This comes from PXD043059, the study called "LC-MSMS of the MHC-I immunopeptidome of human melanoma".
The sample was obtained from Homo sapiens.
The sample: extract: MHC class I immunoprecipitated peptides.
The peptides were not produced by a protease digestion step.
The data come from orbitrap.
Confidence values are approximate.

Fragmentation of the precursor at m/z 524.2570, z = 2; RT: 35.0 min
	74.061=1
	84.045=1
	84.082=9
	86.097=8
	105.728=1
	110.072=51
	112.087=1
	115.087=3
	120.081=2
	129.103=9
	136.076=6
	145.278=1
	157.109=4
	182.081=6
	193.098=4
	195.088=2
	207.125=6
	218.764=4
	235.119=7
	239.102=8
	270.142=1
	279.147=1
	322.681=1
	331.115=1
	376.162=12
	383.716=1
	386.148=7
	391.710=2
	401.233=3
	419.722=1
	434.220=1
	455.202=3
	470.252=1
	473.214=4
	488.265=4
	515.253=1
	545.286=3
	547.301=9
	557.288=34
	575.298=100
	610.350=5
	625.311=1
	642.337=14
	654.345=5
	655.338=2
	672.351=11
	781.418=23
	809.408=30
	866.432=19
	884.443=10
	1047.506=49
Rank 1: RMISSPHGY
Assignment confidence: high
Modified residues: none | Calculated mass: 1046.4967 Da | Precursor error: +2.6 ppm | Share of listed intensity explained: 82% | Backbone bonds with an ion: 6 of 8 | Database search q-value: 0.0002 | Taxon: Homo sapiens | Measured neutral mass: 1046.499 Da | Order taken from the database: R1-I3
Labelled peaks: y1 (182.081) | y2 (239.102) | y3 (376.162) | y4 (473.214) | b3 (401.233) | b4 (488.265) | b5 (575.298) | b6 (672.351) | b7 (809.408) | b8 (866.432) | y4-18 (455.202) | b2-18 (270.142) | b4-18 (470.252) | b5-18 (557.288) | b5-18^2 (279.147) | b6-18 (654.345) | a5 (547.301) | a7 (781.418) | p-18^2 (515.253) | p (1047.506) | int HG (195.088) | int PH-28 (207.125) | int PH (235.119) | L/I immonium (86.097) | H immonium (110.072) | R-17 immonium (112.087) | Y immonium (136.076)